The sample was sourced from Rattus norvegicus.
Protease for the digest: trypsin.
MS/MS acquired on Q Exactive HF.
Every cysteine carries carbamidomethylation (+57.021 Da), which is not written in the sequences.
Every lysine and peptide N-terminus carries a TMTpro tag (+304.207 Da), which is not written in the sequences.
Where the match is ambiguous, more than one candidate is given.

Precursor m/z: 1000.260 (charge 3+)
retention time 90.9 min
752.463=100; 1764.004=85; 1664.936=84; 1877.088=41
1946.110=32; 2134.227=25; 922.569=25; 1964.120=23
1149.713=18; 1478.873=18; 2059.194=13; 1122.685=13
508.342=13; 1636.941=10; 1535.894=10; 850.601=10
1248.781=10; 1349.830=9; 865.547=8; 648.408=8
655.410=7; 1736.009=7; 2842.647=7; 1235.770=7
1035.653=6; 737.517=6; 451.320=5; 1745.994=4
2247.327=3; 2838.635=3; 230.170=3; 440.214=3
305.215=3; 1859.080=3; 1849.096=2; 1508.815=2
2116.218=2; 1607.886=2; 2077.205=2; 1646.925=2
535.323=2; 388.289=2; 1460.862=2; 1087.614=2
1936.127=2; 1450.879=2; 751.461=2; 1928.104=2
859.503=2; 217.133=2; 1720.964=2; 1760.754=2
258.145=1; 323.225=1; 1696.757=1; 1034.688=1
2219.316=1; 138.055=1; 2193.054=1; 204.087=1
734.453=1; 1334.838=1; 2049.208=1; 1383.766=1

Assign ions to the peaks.
451.32: y_1; 508.34: y_2; 655.41: y_3; 752.46: y_4; 865.55: y_5; 922.57: y_6; 1035.65: y_7; 1122.69: y_8; 1235.77: y_9; 1334.84: y_10; 737.52: b_1; 850.60: b_2; 1034.69: b_4; 1149.71: b_5; 1248.78: b_6; 1349.83: b_7; 1478.87: b_8; 1535.89: b_9; 1664.94: b_10; 1764.00: b_11; 1877.09: b_12; 1964.12: b_13; 2077.21: b_14; 2134.23: b_15; 2247.33: b_16; 734.45: y_4-18; 1460.86: b_8-18; 1646.93: b_10-18; 1745.99: b_11-18; 1859.08: b_12-18; 1946.11: b_13-18; 2059.19: b_14-18; 2116.22: b_15-18; 1450.88: a_8; 1636.94: a_10; 1736.01: a_11; 1849.10: a_12; 1936.13: a_13; 2049.21: a_14; 2219.32: a_16; 258.15: internal SLG; 305.22: tag ion

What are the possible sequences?
KLPSDVTEGEVISLGLPFGK (confident)

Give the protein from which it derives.
Polypyrimidine tract-binding protein 1 (Ptbp1, Q00438), residues 64 to 83.

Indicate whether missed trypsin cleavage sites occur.
1 altogether: after K1.

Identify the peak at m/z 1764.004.
m/z 1764.004 is due to b_11, that is, the first 11 residues (KLPSDVTEGEV), charge 1+.

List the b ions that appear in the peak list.
b1, b2, b4, b5, b6, b7, b8, b9, b10, b11, b12, b13, b14, b15 and b16.